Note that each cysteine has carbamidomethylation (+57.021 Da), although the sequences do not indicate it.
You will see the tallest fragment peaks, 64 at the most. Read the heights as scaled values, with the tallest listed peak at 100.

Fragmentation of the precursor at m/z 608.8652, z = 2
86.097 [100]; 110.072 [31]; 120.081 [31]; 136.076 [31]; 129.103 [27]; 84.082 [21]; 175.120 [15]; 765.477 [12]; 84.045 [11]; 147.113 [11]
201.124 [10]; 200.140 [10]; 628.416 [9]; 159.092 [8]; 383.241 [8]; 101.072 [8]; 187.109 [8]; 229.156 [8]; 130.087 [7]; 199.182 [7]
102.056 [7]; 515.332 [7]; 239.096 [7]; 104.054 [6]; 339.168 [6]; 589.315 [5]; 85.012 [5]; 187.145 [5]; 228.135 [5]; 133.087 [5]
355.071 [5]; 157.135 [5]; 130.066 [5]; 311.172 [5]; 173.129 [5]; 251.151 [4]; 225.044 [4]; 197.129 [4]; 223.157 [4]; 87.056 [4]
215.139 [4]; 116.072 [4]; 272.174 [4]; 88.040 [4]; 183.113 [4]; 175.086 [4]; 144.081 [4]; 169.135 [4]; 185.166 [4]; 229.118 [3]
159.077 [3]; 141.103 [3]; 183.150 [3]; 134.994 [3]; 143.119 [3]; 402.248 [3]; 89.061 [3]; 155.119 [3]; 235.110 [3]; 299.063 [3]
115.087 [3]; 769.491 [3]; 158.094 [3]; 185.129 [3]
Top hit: (-17.03)-QNLIHIINLR
Posterior probability: 0.99
Next best: n/a
PTMs: cyclisation to pyroglutamate on the N-terminus
Mass error: +5.8 ppm
Explained intensity: 41%
Protein match: Small ribosomal subunit protein uS2 (rpsB, Q1Q2J5)
Species: Kuenenia stuttgartiensis
Precursor neutral mass: 1215.716 Da
Residues the ladder does not order: Q1-L3, N8-L9
Explained peaks:
86.097	immonium L/I
110.072	immonium H
175.120	y1
765.477	y6
84.045	a1
628.416	y5
383.241	y6++
101.072	immonium Q
515.332	y4
339.168	b3
589.315	b5
311.172	a3
87.056	immonium N
402.248	y3
158.094	y1-NH3

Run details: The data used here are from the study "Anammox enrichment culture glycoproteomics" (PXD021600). Species in the dataset: Candidatus Kuenenia stuttgartensis and Candidatus Brocadia sapporoensis. Sample conditions: material: enrichment culture biomass. Protease used: trypsin. Which instrument and fragmentation? Q Exactive and HCD.